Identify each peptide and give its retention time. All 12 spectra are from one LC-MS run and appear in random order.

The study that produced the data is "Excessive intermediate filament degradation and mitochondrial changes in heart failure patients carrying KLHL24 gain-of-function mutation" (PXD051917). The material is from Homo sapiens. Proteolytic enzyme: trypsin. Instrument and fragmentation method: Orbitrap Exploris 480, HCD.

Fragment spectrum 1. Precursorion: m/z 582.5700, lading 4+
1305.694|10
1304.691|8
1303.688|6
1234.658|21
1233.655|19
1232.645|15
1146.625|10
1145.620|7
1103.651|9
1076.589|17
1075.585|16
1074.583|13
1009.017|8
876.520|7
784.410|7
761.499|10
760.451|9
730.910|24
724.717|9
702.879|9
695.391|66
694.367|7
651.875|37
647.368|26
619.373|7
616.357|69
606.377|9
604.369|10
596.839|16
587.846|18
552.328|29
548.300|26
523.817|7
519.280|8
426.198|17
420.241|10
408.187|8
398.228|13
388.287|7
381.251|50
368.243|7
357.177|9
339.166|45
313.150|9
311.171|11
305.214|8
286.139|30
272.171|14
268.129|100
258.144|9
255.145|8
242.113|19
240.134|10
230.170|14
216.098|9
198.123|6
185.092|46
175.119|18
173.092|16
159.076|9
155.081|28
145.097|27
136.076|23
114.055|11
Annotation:
  175.119 y1
  368.243 y3²⁺
  596.839 y7²⁺
  398.228 y7³⁺
  702.879 y9²⁺
  784.410 y10²⁺
  420.241 b1
  548.300 b2
  647.368 b3
  760.451 b4
  694.367 y9-NH3²⁺
  619.373 a3
  136.076 immonium Y
  305.214 cleaved tag
Candidate sequences:
  (tmtpro)-DQVIYPDGREDQK(tmtpro)R (0.99)
RT: 64.4 min

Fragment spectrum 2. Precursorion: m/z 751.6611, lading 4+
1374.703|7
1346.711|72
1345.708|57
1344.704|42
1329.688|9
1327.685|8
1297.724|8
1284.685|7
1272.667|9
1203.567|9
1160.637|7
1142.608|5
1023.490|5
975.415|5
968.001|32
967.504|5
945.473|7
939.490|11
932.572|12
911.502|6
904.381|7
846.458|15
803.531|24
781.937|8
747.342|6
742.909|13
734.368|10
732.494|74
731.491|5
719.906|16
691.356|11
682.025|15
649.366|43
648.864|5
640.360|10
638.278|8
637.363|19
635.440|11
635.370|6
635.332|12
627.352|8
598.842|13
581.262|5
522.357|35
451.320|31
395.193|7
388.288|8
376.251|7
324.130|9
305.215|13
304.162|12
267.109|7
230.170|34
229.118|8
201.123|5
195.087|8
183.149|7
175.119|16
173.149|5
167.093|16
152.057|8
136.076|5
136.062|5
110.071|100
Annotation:
  451.320 y1
  522.357 y2
  635.440 y3
  732.494 y4
  803.531 y5
  932.572 y6
  376.251 b1
  635.332 b4
  598.842 b6²⁺
  1297.724 b7
  649.366 b7²⁺
  781.937 b10²⁺
  846.458 b11²⁺
  939.490 b13²⁺
  968.001 b14²⁺
  691.356 b15³⁺
  734.368 b16³⁺
  640.360 b7-H2O²⁺
  167.093 GH-CO internal
  195.087 GH internal
  267.109 HE internal
  324.130 EGH internal
  395.193 PPAE internal
  110.071 immonium H
  305.215 cleaved tag
Candidate sequences:
  (tmtpro)-ASGDK(tmtpro)ETPPAEGEGHEAPIAK(tmtpro) (0.99)
RT: 68.2 min

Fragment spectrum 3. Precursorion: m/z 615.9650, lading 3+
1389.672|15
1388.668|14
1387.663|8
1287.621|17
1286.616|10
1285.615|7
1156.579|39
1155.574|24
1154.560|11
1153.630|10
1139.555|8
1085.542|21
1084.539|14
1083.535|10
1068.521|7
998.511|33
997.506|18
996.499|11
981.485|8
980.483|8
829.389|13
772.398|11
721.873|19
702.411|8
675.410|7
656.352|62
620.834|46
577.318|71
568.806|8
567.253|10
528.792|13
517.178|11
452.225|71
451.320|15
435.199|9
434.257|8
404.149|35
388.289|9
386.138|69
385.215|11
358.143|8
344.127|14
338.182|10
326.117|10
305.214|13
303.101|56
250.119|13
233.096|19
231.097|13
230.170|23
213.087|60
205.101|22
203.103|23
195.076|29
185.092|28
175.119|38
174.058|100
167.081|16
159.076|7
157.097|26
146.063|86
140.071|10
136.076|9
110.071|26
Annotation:
  175.119 y1
  338.182 y2
  452.225 y3
  567.253 y4
  528.792 y6²⁺
  1153.630 y7
  577.318 y7²⁺
  620.834 y8²⁺
  656.352 y9²⁺
  721.873 y10²⁺
  772.398 y11²⁺
  174.058 b1
  303.101 b2
  404.149 b3
  435.199 y3-NH3
  568.806 y7-NH3²⁺
  386.138 b3-H2O
  517.178 b4-H2O
  146.063 a1
  157.097 SP-CO internal
  159.076 AS internal
  167.081 SP-H2O internal
  185.092 SP internal
  203.103 ET-CO internal
  205.101 TM-CO internal
  213.087 ET-H2O internal
  231.097 ET internal
  233.096 TM internal
  702.411 PGK(tmtpro)D internal
  136.076 immonium Y
  305.214 cleaved tag
Candidate sequences:
  (ac)-METMASPGK(tmtpro)DNYR (0.99)
RT: 75.6 min

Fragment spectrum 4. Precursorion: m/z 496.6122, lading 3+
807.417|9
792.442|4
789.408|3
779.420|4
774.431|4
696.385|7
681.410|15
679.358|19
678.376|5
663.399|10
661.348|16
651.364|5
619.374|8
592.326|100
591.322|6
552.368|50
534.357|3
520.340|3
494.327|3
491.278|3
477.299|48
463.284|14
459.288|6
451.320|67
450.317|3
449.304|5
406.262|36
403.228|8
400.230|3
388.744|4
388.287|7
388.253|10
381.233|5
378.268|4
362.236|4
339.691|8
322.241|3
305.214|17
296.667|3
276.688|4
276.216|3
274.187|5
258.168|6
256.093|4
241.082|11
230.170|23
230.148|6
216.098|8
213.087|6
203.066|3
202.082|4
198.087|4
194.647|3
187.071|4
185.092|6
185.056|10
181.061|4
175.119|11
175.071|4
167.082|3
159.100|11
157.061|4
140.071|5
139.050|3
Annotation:
  451.320 y1
  552.368 y2
  276.688 y2²⁺
  681.410 y3
  406.262 b1
  477.299 b2
  592.326 b3
  679.358 b4
  807.417 b5
  534.357 y2-H2O
  663.399 y3-H2O
  792.442 y4-NH3
  459.288 b2-H2O
  661.348 b4-H2O
  789.408 b5-H2O
  378.268 a1
  449.304 a2
  651.364 a4
  779.420 a5
  175.071 DS-CO internal
  185.056 DS-H2O internal
  187.071 AD internal
  198.087 SQ-H2O internal
  203.066 DS internal
  216.098 SQ internal
  305.214 cleaved tag
Candidate sequences:
  (tmtpro)-TADSQETK(tmtpro) (0.99)
RT: 49.1 min

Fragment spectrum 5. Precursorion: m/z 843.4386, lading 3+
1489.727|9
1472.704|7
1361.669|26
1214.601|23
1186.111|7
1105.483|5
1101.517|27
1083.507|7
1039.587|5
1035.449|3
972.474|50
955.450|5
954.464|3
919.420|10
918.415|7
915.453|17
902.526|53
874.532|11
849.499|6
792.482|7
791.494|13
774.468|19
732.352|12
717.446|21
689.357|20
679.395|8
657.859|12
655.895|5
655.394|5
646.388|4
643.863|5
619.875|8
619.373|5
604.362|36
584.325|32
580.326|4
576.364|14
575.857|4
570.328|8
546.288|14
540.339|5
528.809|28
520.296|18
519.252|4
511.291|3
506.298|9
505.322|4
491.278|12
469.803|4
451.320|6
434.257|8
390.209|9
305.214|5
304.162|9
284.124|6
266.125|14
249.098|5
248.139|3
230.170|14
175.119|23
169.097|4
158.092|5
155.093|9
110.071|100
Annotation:
  175.119 y1
  390.209 y3
  519.252 y4
  689.357 y6
  915.453 y8
  972.474 y9
  1101.517 y10
  1214.601 y11
  1361.669 y12
  1489.727 y13
  434.257 b1
  491.278 b2
  604.362 b3
  717.446 b4
  774.468 b5
  902.526 b6
  1039.587 b7
  520.296 b7²⁺
  584.325 b8²⁺
  657.859 b9²⁺
  158.092 y1-NH3
  954.464 y9-H2O
  955.450 y9-NH3
  1083.507 y10-H2O
  1472.704 y13-NH3
  511.291 b7-H2O²⁺
  576.364 a3
  874.532 a6
  266.125 QH internal
  284.124 EGP internal
  110.071 immonium H
  305.214 cleaved tag
Candidate sequences:
  (tmtpro)-EGILGQHQFLEGPEGIENTR (0.99)
RT: 97.1 min

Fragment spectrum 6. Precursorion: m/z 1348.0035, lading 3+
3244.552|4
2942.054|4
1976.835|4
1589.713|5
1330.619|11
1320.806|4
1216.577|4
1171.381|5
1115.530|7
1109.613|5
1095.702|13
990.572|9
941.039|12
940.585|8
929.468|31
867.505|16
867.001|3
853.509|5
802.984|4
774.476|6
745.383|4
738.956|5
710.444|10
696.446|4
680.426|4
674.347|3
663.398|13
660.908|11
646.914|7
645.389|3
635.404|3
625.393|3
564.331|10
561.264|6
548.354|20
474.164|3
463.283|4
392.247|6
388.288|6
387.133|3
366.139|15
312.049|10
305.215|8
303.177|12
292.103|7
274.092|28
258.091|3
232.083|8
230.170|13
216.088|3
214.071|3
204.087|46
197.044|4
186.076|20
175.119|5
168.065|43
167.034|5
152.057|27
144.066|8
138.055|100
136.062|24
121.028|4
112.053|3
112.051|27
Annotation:
  175.119 y1
  303.177 y2
  561.264 y4
  674.347 y5
  745.383 y6
  929.468 y8
  1115.530 y10
  1216.577 y11
  1330.619 y12
  1589.713 y15
  392.247 b1
  463.283 b2
  564.331 b3
  663.398 b4
  1095.702 b5
  548.354 b5²⁺
  625.393 b7²⁺
  1320.806 b8
  660.908 b8²⁺
  710.444 b9²⁺
  738.956 b10²⁺
  774.476 b11²⁺
  802.984 b12²⁺
  867.505 b13²⁺
  941.039 b14²⁺
  990.572 b15²⁺
  645.389 b4-H2O
  635.404 a4
  387.133 PC(cam)E internal
  474.164 SPC(cam)E internal
  305.215 cleaved tag
Candidate sequences:
  (tmtpro)-SATVK(tmtpro)PGAVGAGEFVSPC(cam)ESGDNTGEPSALEEQR (0.99)
RT: 90.6 min

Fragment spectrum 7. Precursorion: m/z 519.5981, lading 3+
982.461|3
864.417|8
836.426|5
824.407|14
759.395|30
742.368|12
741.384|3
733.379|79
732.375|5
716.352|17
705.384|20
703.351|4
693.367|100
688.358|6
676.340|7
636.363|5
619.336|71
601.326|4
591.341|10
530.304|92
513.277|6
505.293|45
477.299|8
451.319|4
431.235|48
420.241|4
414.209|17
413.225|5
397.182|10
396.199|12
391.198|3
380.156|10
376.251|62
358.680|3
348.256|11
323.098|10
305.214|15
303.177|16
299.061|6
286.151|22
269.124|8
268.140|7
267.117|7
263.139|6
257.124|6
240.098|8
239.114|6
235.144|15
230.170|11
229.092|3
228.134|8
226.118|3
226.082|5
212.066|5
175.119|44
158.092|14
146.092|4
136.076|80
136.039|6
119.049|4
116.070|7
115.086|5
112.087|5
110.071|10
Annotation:
  175.119 y1
  303.177 y2
  431.235 y3
  530.304 y4
  693.367 y5
  824.407 y6
  376.251 b1
  505.293 b2
  619.336 b3
  733.379 b4
  864.417 b5
  158.092 y1-NH3
  286.151 y2-NH3
  413.225 y3-H2O
  414.209 y3-NH3
  513.277 y4-NH3
  676.340 y5-NH3
  601.326 b3-H2O
  716.352 b4-NH3
  348.256 a1
  477.299 a2
  591.341 a3
  705.384 a4
  836.426 a5
  228.134 VQ internal
  229.092 NN internal
  235.144 YV-CO internal
  257.124 QQ internal
  263.139 YV internal
  391.198 YVQ internal
  112.087 immonium R-NH3
  136.076 immonium Y
  305.214 cleaved tag
Candidate sequences:
  (tmtpro)-AENNMYVQQR (0.99)
RT: 57.7 min

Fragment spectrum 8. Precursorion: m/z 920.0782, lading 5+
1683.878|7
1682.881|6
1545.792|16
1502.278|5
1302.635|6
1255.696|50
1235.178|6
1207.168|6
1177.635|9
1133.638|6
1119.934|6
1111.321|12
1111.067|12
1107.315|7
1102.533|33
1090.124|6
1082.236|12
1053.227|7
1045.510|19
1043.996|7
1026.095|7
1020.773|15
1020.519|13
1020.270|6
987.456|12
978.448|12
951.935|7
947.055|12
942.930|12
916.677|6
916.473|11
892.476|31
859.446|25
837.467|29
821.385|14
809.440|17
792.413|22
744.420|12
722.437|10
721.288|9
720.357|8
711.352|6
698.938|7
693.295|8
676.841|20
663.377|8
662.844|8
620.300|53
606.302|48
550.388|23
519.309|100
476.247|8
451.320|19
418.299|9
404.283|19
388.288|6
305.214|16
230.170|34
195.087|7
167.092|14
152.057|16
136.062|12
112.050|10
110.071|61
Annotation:
  451.320 y1
  550.388 y2
  722.437 y4
  698.938 y7²⁺
  947.055 y11²⁺
  1026.095 y13²⁺
  1090.124 y14²⁺
  1133.638 y15²⁺
  1207.168 y16²⁺
  1255.696 y17²⁺
  837.467 y17³⁺
  1053.227 y24³⁺
  1082.236 y25³⁺
  1119.934 y26³⁺
  404.283 b1
  519.309 b2
  744.420 b4
  859.446 b5
  916.473 b6
  1045.510 b7
  1102.533 b8
  620.300 b9²⁺
  676.841 b10²⁺
  720.357 b11²⁺
  821.385 b13²⁺
  951.935 b16²⁺
  987.456 b17²⁺
  1043.996 b18²⁺
  711.352 b11-H2O²⁺
  942.930 b16-H2O²⁺
  978.448 b17-H2O²⁺
  916.677 precursor-NH3⁵⁺
  167.092 GH-CO internal
  195.087 GH internal
  110.071 immonium H
  305.214 cleaved tag
Candidate sequences:
  (tmtpro)-VDPQDGEGHLSSDSSSALPFSQSAPQRDELK(tmtpro)GDVK(tmtpro) (0.99)
RT: 90.3 min

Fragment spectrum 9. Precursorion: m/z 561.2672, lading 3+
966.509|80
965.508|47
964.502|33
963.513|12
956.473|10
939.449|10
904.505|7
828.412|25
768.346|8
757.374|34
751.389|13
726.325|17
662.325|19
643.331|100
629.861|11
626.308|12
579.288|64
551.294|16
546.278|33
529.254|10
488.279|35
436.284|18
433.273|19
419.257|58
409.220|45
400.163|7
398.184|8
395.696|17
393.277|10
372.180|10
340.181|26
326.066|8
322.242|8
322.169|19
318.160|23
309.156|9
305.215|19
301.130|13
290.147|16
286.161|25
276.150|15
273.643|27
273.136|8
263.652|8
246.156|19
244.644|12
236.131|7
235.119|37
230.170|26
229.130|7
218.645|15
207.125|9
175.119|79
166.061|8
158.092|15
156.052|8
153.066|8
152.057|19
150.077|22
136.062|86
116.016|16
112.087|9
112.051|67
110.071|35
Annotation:
  175.119 y1
  246.156 y2
  409.220 y3
  546.278 y4
  273.643 y4²⁺
  643.331 y5
  322.169 y5²⁺
  757.374 y6
  828.412 y7
  956.473 y8
  419.257 b1
  579.288 b2
  726.325 b3
  158.092 y1-NH3
  229.130 y2-NH3
  529.254 y4-NH3
  626.308 y5-NH3
  939.449 y8-NH3
  662.325 b3-CH4SO
  551.294 a2
  207.125 PH-CO internal
  235.119 PH internal
  273.136 HY-CO internal
  301.130 HY internal
  398.184 PHY internal
  110.071 immonium H
  112.087 immonium R-NH3
  305.215 cleaved tag
Candidate sequences:
  (tmtpro)-NC(cam)M(ox)QANPHYAR (0.99)
RT: 38.9 min

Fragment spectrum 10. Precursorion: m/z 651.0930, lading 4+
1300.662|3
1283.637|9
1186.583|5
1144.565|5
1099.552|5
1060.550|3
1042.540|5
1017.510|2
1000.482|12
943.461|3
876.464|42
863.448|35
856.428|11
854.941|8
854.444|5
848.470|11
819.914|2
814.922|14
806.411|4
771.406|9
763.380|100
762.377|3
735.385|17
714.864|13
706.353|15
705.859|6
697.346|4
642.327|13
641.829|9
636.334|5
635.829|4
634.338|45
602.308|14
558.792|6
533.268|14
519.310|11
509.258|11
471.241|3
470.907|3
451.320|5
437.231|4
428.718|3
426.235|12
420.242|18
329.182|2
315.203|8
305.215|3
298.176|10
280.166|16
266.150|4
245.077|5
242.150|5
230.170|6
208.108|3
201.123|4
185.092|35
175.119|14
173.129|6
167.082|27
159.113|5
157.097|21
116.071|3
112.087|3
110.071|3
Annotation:
  175.119 y1
  533.268 y5
  437.231 y8²⁺
  1017.510 y10
  509.258 y10²⁺
  558.792 y11²⁺
  602.308 y12²⁺
  1300.662 y13
  714.864 y14²⁺
  771.406 y15²⁺
  814.922 y16²⁺
  863.448 y17²⁺
  420.242 b1
  519.310 b2
  634.338 b3
  763.380 b4
  876.464 b5
  1060.550 b7
  856.428 y8-NH3
  428.718 y8-NH3²⁺
  943.461 y9-NH3
  1000.482 y10-NH3
  1099.552 y11-NH3
  1186.583 y12-NH3
  1283.637 y13-NH3
  641.829 y13-H2O²⁺
  642.327 y13-NH3²⁺
  705.859 y14-H2O²⁺
  706.353 y14-NH3²⁺
  806.411 y16-NH3²⁺
  854.444 y17-H2O²⁺
  854.941 y17-NH3²⁺
  1042.540 b7-H2O
  735.385 a4
  848.470 a5
  157.097 VG internal
  167.082 PS-H2O internal
  173.129 SL-CO internal
  185.092 PS internal
  201.123 SL internal
  242.150 LQ internal
  245.077 DE internal
  280.166 LPS-H2O internal
  298.176 LPS internal
  329.182 SLQ internal
  426.235 PSLQ internal
  112.087 immonium R-NH3
  305.215 cleaved tag
Candidate sequences:
  (tmtpro)-DVDELPSLQPSVGSPSRPSSSR (0.99)
RT: 86.5 min

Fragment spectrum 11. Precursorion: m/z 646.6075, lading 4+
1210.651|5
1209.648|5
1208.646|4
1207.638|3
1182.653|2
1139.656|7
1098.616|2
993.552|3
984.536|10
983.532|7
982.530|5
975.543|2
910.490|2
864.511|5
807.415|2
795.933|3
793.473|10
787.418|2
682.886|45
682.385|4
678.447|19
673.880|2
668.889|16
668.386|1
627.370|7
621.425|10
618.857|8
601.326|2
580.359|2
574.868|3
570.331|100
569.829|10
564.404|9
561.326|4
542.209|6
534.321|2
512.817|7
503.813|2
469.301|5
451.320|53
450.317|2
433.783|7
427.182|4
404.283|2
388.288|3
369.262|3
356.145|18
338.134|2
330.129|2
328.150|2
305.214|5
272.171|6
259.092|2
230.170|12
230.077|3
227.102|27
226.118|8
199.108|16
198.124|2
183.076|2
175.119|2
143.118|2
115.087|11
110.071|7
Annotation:
  451.320 y1
  564.404 y2
  621.425 y3
  678.447 y4
  793.473 y5
  864.511 y6
  993.552 y7
  369.262 b1²⁺
  433.783 b2²⁺
  469.301 b3²⁺
  512.817 b4²⁺
  1139.656 b5
  570.331 b5²⁺
  618.857 b6²⁺
  682.886 b7²⁺
  795.933 b9²⁺
  975.543 y7-H2O
  601.326 y9-H2O²⁺
  503.813 b4-H2O²⁺
  561.326 b5-H2O²⁺
  673.880 b7-H2O²⁺
  787.418 b9-NH3²⁺
  198.124 PQ-CO internal
  199.108 PE-CO internal
  226.118 PQ internal
  227.102 PE internal
  230.077 DGG internal
  259.092 EE internal
  330.129 EEA internal
  338.134 PEE-H2O internal
  356.145 PEE internal
  427.182 PEEA internal
  542.209 PEEAD internal
  305.214 cleaved tag
Candidate sequences:
  (tmtpro)-K(tmtpro)EASDPQPEEADGGLK(tmtpro) (0.99)
RT: 71.6 min

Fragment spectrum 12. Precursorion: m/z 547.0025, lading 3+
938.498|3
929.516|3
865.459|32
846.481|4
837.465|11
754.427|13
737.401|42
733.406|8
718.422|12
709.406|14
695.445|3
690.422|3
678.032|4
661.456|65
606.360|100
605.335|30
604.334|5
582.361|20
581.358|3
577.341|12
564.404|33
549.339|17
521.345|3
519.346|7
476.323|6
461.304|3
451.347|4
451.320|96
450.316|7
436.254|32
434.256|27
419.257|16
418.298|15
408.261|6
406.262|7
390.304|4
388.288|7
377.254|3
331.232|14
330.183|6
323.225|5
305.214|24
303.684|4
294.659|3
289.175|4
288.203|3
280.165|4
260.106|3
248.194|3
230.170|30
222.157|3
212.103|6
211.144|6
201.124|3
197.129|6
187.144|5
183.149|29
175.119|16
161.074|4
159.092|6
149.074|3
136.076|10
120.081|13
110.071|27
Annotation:
  451.320 y1
  564.404 y2
  661.456 y3
  331.232 y3²⁺
  436.254 b1
  549.339 b2
  606.360 b3
  737.401 b4
  865.459 b5
  408.261 a1
  521.345 a2
  709.406 a4
  837.465 a5
  183.149 IP-CO internal
  211.144 IP internal
  260.106 MQ internal
  305.214 cleaved tag
Candidate sequences:
  (tmtpro)-MLGMQIPIK(tmtpro) (0.99)
RT: 116.2 min